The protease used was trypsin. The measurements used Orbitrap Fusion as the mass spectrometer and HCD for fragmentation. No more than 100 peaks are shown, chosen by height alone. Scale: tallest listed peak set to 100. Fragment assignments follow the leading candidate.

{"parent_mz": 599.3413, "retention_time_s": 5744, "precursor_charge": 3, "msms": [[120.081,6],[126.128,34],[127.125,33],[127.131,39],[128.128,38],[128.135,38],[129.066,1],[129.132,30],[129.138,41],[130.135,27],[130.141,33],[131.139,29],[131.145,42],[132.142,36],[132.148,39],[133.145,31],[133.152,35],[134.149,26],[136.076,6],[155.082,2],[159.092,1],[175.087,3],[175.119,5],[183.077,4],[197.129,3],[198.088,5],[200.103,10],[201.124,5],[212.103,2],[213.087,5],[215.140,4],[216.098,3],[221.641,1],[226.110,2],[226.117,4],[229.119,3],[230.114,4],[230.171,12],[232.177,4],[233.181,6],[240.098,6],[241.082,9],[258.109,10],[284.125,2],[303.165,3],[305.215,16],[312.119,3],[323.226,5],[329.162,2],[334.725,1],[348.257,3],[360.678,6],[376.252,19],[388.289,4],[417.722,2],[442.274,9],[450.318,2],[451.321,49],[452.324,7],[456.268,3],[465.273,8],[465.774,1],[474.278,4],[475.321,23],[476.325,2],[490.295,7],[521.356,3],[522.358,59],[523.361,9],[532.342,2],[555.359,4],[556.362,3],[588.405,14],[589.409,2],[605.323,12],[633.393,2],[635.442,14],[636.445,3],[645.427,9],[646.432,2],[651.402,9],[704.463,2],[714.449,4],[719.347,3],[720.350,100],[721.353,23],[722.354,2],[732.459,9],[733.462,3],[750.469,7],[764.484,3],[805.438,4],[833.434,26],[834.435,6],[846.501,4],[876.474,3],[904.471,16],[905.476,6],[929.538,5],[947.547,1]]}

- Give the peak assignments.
  451.321 y1, 522.358 y2, 635.442 y3, 764.484 y4, 376.252 b1, 490.295 b2, 605.323 b3, 720.350 b4, 833.434 b5, 904.471 b6, 348.257 a1, 805.438 a5, 876.474 a6, 200.103 int. AQ, 201.124 int. DL-CO, 229.119 int. DL, 230.114 int. QE-CO, 240.098 int. QE-H2O, 258.109 int. QE, 305.215 whole tag, 126.128 tag reporter, 127.125 tag reporter, 127.131 tag reporter, 128.128 tag reporter, 128.135 tag reporter, 129.132 tag reporter, 129.138 tag reporter, 130.135 tag reporter, 130.141 tag reporter, 131.139 tag reporter, 131.145 tag reporter, 132.142 tag reporter, 132.148 tag reporter, 133.145 tag reporter, 133.152 tag reporter, 134.149 tag reporter, 452.324 y1 isotope, 523.361 y2 isotope, 636.445 y3 isotope, 721.353 b4 isotope, 722.354 b4 2nd isotope, 834.435 b5 isotope, 905.476 b6 isotope

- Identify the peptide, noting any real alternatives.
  {"[TMTpro]-ANDDLAQEIAK[TMTpro]": "confident"}

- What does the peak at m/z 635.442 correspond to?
  The signal at m/z 635.442 corresponds to y3, namely the last 3 residues (IAK), charge 1+.

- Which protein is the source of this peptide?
  Protein O-glucosyltransferase 1 (Poglut1, G3V9D0), residues 330 to 340.

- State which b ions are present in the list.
  b1, b2, b3, b4, b5 and b6.